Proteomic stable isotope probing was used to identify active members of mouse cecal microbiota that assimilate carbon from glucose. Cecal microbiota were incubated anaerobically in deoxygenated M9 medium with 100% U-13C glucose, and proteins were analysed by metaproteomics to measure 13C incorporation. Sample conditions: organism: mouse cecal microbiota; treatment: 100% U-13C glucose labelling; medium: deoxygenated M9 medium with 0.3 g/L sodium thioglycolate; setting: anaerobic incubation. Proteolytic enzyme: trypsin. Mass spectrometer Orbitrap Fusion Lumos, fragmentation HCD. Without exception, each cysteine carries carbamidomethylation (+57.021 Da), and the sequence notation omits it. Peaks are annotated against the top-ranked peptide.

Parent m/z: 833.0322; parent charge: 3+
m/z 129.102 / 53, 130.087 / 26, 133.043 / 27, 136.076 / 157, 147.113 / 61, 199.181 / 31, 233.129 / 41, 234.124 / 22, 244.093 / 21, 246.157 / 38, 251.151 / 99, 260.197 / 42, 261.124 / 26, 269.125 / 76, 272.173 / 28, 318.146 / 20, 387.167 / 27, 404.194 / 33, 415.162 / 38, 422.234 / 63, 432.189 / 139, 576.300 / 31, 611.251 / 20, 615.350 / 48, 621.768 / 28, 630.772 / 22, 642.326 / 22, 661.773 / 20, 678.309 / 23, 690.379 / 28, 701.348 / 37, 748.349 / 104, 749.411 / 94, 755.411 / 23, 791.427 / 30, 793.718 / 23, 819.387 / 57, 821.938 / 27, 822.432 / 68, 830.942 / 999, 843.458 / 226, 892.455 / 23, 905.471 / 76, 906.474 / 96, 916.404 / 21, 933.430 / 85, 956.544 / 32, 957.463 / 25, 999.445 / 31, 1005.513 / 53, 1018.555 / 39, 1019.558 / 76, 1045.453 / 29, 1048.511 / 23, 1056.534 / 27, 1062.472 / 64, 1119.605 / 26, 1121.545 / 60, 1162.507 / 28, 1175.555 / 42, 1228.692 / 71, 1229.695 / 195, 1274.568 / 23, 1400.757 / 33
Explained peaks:
mz,ion
147.113,y1
260.197,y2
576.300,y5
748.349,y7
819.387,y8
933.430,y9
1062.472,y10
1175.555,y11
244.093,b2
999.445,b8
1162.507,b9
661.773,b10^2+
129.102,y1-H2O
130.087,y1-NH3
916.404,y9-NH3
1045.453,y10-NH3
133.043,imm C(cam)
136.076,imm Y
Best hit: QDYKEYTAYCLENAGDSDNLK
Certainty: 99%
Chemical formula: C106H157N27O41S | Calculated monoisotopic mass: 2496.0751 Da | Precursor error: -0.1 ppm | Explained intensity: 22% | Cleavages seen: 11 of 20 | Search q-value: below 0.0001 | Order not fixed by the main ion series: Q1-D2, Y3-A8, G15-D16, S17-N19